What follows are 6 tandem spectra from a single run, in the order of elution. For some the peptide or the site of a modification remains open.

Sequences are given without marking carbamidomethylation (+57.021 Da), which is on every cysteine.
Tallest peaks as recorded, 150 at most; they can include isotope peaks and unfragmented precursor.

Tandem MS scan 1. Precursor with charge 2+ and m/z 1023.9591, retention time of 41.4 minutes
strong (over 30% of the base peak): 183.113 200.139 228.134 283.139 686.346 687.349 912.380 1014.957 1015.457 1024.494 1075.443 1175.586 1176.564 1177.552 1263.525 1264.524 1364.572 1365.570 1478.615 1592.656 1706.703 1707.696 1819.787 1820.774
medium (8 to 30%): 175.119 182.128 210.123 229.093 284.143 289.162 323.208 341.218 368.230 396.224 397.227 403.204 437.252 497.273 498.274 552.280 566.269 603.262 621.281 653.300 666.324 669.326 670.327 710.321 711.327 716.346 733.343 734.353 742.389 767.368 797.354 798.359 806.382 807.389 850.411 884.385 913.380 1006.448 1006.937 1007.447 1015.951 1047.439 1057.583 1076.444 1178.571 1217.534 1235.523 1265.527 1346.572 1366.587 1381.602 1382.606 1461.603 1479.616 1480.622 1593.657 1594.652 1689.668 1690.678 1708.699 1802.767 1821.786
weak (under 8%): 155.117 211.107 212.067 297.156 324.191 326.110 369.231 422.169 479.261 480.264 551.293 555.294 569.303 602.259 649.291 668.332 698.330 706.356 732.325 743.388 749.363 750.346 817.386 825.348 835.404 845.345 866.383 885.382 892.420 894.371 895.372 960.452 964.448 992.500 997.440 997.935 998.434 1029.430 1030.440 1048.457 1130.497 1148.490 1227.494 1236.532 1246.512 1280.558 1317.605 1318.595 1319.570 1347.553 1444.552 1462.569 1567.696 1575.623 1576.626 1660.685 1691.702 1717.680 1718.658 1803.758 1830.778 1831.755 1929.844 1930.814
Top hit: QVINNNTSTYS[+27.9949]SGSYNNR, weak, 60%; QVINNNTSTYSS[+27.9949]GSYNNR, very weak, 15%; QVINNNTS[+27.9949]TYSSGSYNNR, very weak, 10%
Too few site-determining ions to place the modification firmly.
Assignments for the first candidate:
175.119,y1+
289.162,y2+
403.204,y3+
566.269,y4+
653.300,y5+
710.321,y6+
797.354,y7+
912.380,y8+
1075.443,y9+
1263.525,y11+
1364.572,y12+
1478.615,y13+
1592.656,y14+
1706.703,y15+
1819.787,y16+
228.134,b2+
341.218,b3+
569.303,b5+
894.371,y8-H2O+
1346.572,y12-H2O+
1347.553,y12-NH3+
1575.623,y14-NH3+
1689.668,y15-NH3+
845.345,y15-NH3++
1802.767,y16-NH3+
210.123,b2-H2O+
211.107,b2-NH3+
323.208,b3-H2O+
324.191,b3-NH3+
437.252,b4-H2O+
551.293,b5-H2O+
552.280,b5-NH3+
666.324,b6-NH3+
767.368,b7-NH3+
200.139,a2+
1014.957,p-H2O++
229.093,internal-NN
422.169,internal-GSYN
711.327,y6+ iso1
798.359,y7+ iso1
913.380,y8+ iso1
1015.457,p-H2O++ iso1
1015.951,p-H2O++ iso2
1076.444,y9+ iso1
1264.524,y11+ iso1
1265.527,y11+ iso2
1365.570,y12+ iso1
1479.616,y13+ iso1
1480.622,y13+ iso2
1576.626,y14-NH3+ iso1
1593.657,y14+ iso1
1594.652,y14+ iso2
1690.678,y15-NH3+ iso1
1707.696,y15+ iso1
1708.699,y15+ iso2
1803.758,y16-NH3+ iso1

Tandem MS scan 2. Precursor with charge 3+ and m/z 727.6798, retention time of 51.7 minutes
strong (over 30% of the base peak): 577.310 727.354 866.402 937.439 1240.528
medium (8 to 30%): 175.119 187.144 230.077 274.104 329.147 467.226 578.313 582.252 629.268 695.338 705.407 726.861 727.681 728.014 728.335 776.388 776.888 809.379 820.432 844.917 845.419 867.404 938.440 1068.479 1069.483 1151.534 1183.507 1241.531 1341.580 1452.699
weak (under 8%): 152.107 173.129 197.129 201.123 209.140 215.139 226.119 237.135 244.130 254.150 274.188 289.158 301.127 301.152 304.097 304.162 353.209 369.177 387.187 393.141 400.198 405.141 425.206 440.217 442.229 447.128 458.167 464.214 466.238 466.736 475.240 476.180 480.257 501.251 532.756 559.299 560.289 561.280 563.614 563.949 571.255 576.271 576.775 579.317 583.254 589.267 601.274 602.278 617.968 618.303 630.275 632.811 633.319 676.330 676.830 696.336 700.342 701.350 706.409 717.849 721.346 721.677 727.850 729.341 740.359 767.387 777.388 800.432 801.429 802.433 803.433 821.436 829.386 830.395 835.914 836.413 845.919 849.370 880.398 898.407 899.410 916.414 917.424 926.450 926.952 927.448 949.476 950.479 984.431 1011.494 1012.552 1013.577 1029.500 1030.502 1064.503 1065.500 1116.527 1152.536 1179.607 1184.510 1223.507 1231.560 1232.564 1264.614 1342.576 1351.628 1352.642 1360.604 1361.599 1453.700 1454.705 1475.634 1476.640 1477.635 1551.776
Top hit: GGDVYHVTSLSDEDKPGTFR via the M+1 peak, very strong, 99%
Assignments:
175.119,y1+
480.257,y4+
577.310,y5+
289.158,y5++
705.407,y6+
353.209,y6++
820.432,y7+
949.476,y8+
475.240,y8++
1064.503,y9+
532.756,y9++
1151.534,y10+
576.271,y10++
1264.614,y11+
632.811,y11++
676.330,y12++
1452.699,y13+
1551.776,y14+
776.388,y14++
844.917,y15++
926.450,y16++
230.077,b3+
329.147,b4+
629.268,b6+
829.386,b8+
916.414,b9+
1029.500,b10+
1116.527,b11+
1231.560,b12+
1360.604,b13+
1475.634,b14+
559.299,y5-H2O+
560.289,y5-NH3+
466.238,y8-H2O++
717.849,y13-H2O++
767.387,y14-H2O++
835.914,y15-H2O++
898.407,b9-H2O+
1011.494,b10-H2O+
301.152,a4+
601.274,a6+
721.346,p-H2O+++
173.129,internal-VT-CO
201.123,internal-VT
209.140,internal-HV-CO
237.135,internal-HV
244.130,internal-DK
400.198,internal-VYH
466.736,y8-H2O++ iso1
576.775,y10++ iso1
578.313,y5+ iso1
579.317,y5+ iso2
602.278,a6+ iso1
630.275,b6+ iso1
633.319,y11++ iso1
676.830,y12++ iso1
706.409,y6+ iso1
721.677,p-H2O+++ iso1
776.888,y14++ iso1
777.388,y14++ iso2
821.436,y7+ iso1
830.395,b8+ iso1
836.413,y15-H2O++ iso1
845.419,y15++ iso1
845.919,y15++ iso2
899.410,b9-H2O+ iso1
917.424,b9+ iso1
926.952,y16++ iso1
927.448,y16++ iso2
950.479,y8+ iso1
1030.502,b10+ iso1
1065.500,y9+ iso1
1152.536,y10+ iso1
1232.564,b12+ iso1
1361.599,b13+ iso1
1453.700,y13+ iso1
1454.705,y13+ iso2
1476.640,b14+ iso1
1477.635,b14+ iso2

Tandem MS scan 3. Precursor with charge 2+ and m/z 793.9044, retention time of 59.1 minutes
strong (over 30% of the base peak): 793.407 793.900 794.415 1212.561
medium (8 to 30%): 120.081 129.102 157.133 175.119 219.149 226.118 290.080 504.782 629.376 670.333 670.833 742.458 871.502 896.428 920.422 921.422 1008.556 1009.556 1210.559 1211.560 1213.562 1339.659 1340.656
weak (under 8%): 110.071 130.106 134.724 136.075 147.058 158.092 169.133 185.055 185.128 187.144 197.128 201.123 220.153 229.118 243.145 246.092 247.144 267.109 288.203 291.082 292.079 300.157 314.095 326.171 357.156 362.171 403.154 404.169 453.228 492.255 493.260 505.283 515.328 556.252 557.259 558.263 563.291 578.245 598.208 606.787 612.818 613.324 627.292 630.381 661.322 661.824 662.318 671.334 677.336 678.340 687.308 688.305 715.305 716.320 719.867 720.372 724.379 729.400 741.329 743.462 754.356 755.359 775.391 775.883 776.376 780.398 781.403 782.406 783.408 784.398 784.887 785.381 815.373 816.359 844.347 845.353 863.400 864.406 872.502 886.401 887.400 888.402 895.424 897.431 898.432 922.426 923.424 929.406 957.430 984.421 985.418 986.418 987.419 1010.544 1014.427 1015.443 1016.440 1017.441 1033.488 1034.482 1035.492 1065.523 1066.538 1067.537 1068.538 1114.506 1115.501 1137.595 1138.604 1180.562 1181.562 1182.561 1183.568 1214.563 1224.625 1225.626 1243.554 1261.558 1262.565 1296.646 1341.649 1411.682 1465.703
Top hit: FVDSEHEINNILR via the M+1 peak, very strong, 99%
Assignments:
175.119,y1+
288.203,y2+
515.328,y4+
629.376,y5+
742.458,y6+
871.502,y7+
1008.556,y8+
504.782,y8++
1137.595,y9+
1224.625,y10+
612.818,y10++
1339.659,y11+
670.333,y11++
719.867,y12++
247.144,b2+
362.171,b3+
578.245,b5+
715.305,b6+
844.347,b7+
957.430,b8+
1411.682,b12+
158.092,y1-NH3+
661.322,y11-H2O++
661.824,y11-NH3++
219.149,a2+
687.308,a6+
784.398,p-H2O++
784.887,p-NH3++
110.071,immonium H
120.081,immonium F
220.153,a2+ iso1
505.283,y8++ iso1
613.324,y10++ iso1
630.381,y5+ iso1
670.833,y11++ iso1
671.334,y11++ iso2
688.305,a6+ iso1
720.372,y12++ iso1
743.462,y6+ iso1
785.381,p-NH3++ iso1
845.353,b7+ iso1
872.502,y7+ iso1
1009.556,y8+ iso1
1138.604,y9+ iso1
1225.626,y10+ iso1
1340.656,y11+ iso1
1341.649,y11+ iso2

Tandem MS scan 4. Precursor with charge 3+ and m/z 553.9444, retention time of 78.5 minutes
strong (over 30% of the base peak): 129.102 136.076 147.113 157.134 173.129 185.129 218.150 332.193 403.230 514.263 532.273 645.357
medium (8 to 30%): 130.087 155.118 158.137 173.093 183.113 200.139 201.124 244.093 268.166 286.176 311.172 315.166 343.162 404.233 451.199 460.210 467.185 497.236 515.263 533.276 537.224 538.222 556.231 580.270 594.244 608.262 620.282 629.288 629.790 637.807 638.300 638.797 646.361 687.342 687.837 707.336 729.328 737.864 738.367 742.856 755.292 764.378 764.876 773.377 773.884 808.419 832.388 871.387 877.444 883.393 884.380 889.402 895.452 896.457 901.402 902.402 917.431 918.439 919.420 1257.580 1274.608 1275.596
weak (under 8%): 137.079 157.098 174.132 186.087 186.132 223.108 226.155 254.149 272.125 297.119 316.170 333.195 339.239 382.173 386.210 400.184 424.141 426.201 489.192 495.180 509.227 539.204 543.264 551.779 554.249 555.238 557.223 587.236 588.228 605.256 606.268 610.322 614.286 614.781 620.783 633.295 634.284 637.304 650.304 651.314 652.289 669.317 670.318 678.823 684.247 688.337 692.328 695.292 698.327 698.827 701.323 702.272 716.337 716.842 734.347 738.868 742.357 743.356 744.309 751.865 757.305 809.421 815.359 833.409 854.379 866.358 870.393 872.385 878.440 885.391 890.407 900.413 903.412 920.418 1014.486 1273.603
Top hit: IATVGDAISYIEANAK with an aluminium ion in place of three protons (+23.958 Da) (unlocalised), strong, 90%
Assignments:
147.113,y1+
218.150,y2+
332.193,y3+
403.230,y4+
556.231,y5+
669.317,y6+
832.388,y7+
919.420,y8+
460.210,y8++
638.300,y12++
185.129,b2+
286.176,b3+
129.102,y1-H2O+
130.087,y1-NH3+
200.139,y2-H2O+
201.124,y2-NH3+
315.166,y3-NH3+
538.222,y5-H2O+
539.204,y5-NH3+
652.289,y6-NH3+
815.359,y7-NH3+
901.402,y8-H2O+
451.199,y8-H2O++
1014.486,y9-H2O+
543.264,y10-H2O++
629.288,y12-H2O++
678.823,y13-H2O++
268.166,b3-H2O+
610.322,b7-H2O+
157.134,a2+
157.098,internal-VG
173.093,internal-AT
186.087,internal-AN
244.093,internal-GDA
272.125,internal-VGD
343.162,internal-VGDA
136.076,immonium Y
137.079,immonium Y iso1
158.137,a2+ iso1
186.132,b2+ iso1
316.170,y3-NH3+ iso1
333.195,y3+ iso1
404.233,y4+ iso1
629.790,y12-H2O++ iso1
638.797,y12++ iso1
670.318,y6+ iso1
902.402,y8-H2O+ iso1
903.412,y8-H2O+ iso2
920.418,y8+ iso1

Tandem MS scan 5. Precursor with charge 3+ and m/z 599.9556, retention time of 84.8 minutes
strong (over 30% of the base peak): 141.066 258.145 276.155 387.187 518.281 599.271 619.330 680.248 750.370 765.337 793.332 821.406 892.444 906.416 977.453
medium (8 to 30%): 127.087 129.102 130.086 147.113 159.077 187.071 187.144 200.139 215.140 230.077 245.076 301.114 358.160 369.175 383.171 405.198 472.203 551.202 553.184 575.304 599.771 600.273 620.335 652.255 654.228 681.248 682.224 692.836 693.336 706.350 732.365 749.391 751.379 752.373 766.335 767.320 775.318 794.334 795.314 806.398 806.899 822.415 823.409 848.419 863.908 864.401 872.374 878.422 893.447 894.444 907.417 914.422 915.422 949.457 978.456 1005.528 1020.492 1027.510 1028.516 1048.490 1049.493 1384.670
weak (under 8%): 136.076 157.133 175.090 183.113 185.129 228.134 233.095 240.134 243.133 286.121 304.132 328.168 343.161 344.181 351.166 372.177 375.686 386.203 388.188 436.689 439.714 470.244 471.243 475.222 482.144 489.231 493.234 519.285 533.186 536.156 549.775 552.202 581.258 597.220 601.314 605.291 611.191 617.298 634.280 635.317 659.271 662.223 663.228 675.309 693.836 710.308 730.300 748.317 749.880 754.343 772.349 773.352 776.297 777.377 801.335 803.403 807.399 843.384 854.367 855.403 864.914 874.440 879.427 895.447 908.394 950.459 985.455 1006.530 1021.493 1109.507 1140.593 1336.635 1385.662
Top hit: ADNIDEIIAAMTLEEK + a sodium ion in place of a proton (+21.982 Da) (site open), strong, 90%
Assignments:
147.113,y1+
276.155,y2+
405.198,y3+
518.281,y4+
619.330,y5+
750.370,y6+
375.686,y6++
821.406,y7+
892.444,y8+
1005.528,y9+
635.317,y11++
1384.670,y12+
692.836,y12++
806.398,y14++
863.908,y15++
187.071,b2+
301.114,b3+
680.248,b6+
793.332,b7+
906.416,b8+
977.453,b9+
1048.490,b10+
129.102,y1-H2O+
130.086,y1-NH3+
258.145,y2-H2O+
387.187,y3-H2O+
732.365,y6-H2O+
803.403,y7-H2O+
874.440,y8-H2O+
855.403,y15-NH3++
775.318,b7-H2O+
159.077,a2+
652.255,a6+
765.337,a7+
878.422,a8+
949.457,a9+
1020.492,a10+
157.133,internal-IA-CO
185.129,internal-IA
187.144,internal-TL-CO
200.139,internal-NI-CO
215.140,internal-TL
228.134,internal-NI
230.077,internal-DN
233.095,internal-MT
243.133,internal-LE
286.121,internal-AMT-H2O
304.132,internal-AMT
343.161,internal-DNI
344.181,internal-TLE
372.177,internal-LEE
475.222,internal-MTLE
388.188,y3-H2O+ iso1
519.285,y4+ iso1
620.335,y5+ iso1
681.248,b6+ iso1
693.336,y12++ iso1
693.836,y12++ iso2
751.379,y6+ iso1
766.335,a7+ iso1
794.334,b7+ iso1
806.899,y14++ iso1
807.399,y14++ iso2
822.415,y7+ iso1
879.427,a8+ iso1
893.447,y8+ iso1
894.444,y8+ iso2
895.447,y8+ iso3
907.417,b8+ iso1
950.459,a9+ iso1
978.456,b9+ iso1
1006.530,y9+ iso1
1021.493,a10+ iso1
1049.493,b10+ iso1
1385.662,y12+ iso1

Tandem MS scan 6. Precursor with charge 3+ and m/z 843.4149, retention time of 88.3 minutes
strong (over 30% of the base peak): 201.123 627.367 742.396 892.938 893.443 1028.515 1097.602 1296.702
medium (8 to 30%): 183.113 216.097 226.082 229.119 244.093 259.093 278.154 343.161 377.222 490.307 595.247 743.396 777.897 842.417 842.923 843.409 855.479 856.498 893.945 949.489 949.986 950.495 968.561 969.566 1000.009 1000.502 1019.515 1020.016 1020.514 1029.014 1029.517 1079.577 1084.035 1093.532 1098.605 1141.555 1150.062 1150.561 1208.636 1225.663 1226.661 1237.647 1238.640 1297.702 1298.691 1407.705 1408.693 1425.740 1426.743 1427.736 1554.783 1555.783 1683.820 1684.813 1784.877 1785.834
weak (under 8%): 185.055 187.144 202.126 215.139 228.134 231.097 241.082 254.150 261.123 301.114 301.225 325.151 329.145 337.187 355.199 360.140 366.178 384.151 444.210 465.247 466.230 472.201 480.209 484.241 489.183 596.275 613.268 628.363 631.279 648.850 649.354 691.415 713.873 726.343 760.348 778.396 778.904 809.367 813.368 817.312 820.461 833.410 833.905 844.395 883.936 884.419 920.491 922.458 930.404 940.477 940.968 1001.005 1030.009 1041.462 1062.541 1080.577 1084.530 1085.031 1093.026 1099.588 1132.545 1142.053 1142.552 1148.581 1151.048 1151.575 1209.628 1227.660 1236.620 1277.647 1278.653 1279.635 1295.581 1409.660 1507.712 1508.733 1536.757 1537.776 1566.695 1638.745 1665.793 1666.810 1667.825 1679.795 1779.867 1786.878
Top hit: DLNEGTLTEEEAQELIDHLVMK via the M+1 peak, very strong, 99%
Assignments:
278.154,y2+
377.222,y3+
490.307,y4+
627.367,y5+
742.396,y6+
855.479,y7+
968.561,y8+
1097.602,y9+
1225.663,y10+
1296.702,y11+
648.850,y11++
1425.740,y12+
1554.783,y13+
777.897,y13++
1683.820,y14+
1784.877,y15+
892.938,y15++
949.489,y16++
1000.009,y17++
1028.515,y18++
1150.062,y20++
229.119,b2+
343.161,b3+
472.201,b4+
1785.834,b16+
1208.636,y10-NH3+
833.410,y14-H2O++
883.936,y15-H2O++
884.419,y15-NH3++
940.477,y16-H2O++
1019.515,y18-H2O++
1084.035,y19-H2O++
1141.555,y20-NH3++
325.151,b3-H2O+
201.123,a2+
444.210,a4+
187.144,internal-TL-CO
215.139,internal-TL
216.097,internal-NE-CO
226.082,internal-NE-H2O
228.134,internal-LN
231.097,internal-TE
241.082,internal-EE-H2O
244.093,internal-NE
259.093,internal-EE
301.114,internal-NEG
329.145,internal-EAQ
360.140,internal-TEE
366.178,internal-IDH
465.247,internal-DHLV
489.183,internal-TEEE
202.126,a2+ iso1
649.354,y11++ iso1
743.396,y6+ iso1
778.396,y13++ iso1
778.904,y13++ iso2
833.905,y14-H2O++ iso1
893.443,y15++ iso1
893.945,y15++ iso2
949.986,y16++ iso1
950.495,y16++ iso2
969.566,y8+ iso1
1000.502,y17++ iso1
1001.005,y17++ iso2
1020.016,y18-H2O++ iso1
1020.514,y18-H2O++ iso2
1029.014,y18++ iso1
1029.517,y18++ iso2
1084.530,y19-H2O++ iso1
1085.031,y19-H2O++ iso2
1098.605,y9+ iso1
1142.053,y20-NH3++ iso1
1142.552,y20-NH3++ iso2
1150.561,y20++ iso1
1226.661,y10+ iso1
1227.660,y10+ iso2
1297.702,y11+ iso1
1426.743,y12+ iso1
1427.736,y12+ iso2
1555.783,y13+ iso1
1684.813,y14+ iso1

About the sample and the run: The origin of the sample is Segatella baroniae B14. Recorded for this sample: strain: B14; material: cells; medium: M2-B. Digestion: trypsin. Spectra from Q Exactive HF, fragmentation method HCD.